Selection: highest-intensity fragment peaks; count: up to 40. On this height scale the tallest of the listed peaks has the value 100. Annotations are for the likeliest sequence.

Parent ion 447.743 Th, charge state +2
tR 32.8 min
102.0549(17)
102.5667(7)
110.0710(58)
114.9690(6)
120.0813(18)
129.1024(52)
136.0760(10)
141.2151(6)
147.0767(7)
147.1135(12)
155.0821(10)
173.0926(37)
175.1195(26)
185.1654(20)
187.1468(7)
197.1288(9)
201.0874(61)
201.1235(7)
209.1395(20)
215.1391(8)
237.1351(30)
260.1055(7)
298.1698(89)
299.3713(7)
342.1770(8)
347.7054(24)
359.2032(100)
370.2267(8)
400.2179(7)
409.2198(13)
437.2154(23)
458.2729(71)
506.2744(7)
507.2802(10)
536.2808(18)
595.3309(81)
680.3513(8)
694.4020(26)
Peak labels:
* 175.1195 = y1
* 359.2032 = y3
* 458.2729 = y4
* 595.3309 = y5
* 298.1698 = y5²⁺
* 694.4020 = y6
* 347.7054 = y6²⁺
* 201.0874 = b2
* 437.2154 = b4
* 536.2808 = b5
* 342.1770 = y3-NH3
* 173.0926 = a2
* 409.2198 = a4
* 197.1288 = internal VP
* 209.1395 = internal VH-CO
* 237.1351 = internal VH
* 102.0549 = Imm-E
* 110.0710 = Imm-H
Potential peptides:
1) AEVHVPSR - 99%
Elemental formula: C38H63N13O12 | Calculated monoisotopic mass: 893.4719 Da | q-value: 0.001 | Protein match: Secretory-abundant heat soluble protein 1 (SAHS1, J7MFT5) | Location: 126-133 | Neutral mass: 893.471 Da | Residues the ladder does not order: A1-E2, P6-S7

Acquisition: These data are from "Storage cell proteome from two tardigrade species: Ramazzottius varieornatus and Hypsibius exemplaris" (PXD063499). Species listed for the study: Ramazzottius varieornatus and Hypsibius exemplaris. Conditions of this sample: material: storage cells; treatment: starved 48 h. Proteins were digested with trypsin. Instrument: Orbitrap Exploris 480; fragmentation: HCD.